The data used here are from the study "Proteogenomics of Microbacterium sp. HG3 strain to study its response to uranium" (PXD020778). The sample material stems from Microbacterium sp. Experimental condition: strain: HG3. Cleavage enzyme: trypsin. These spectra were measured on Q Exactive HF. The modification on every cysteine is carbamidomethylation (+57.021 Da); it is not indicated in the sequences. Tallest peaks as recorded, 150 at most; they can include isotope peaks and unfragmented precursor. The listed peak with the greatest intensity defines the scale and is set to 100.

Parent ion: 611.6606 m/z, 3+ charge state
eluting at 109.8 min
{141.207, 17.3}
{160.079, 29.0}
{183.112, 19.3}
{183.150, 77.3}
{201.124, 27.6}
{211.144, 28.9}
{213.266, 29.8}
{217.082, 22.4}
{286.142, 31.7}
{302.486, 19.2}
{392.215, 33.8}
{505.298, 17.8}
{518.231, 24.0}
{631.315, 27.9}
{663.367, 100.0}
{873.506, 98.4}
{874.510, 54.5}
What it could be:
#1 MTVADIISEPLSAIGTSK: high, 90%
Theoretical neutral mass: 1831.9601 Da; Matched intensity: 86%; Cleavages seen: 6 of 17; Measured neutral mass: 1831.960 Da
Assigned peaks:
mz,ion
392.22,y4
505.30,y5
663.37,y7
873.51,y9
518.23,b5
631.32,b6
183.11,int. TV-H2O
183.15,int. PL-CO
201.12,int. TV
211.14,int. PL
217.08,int. SE
286.14,int. VAD
874.51,y9 isotope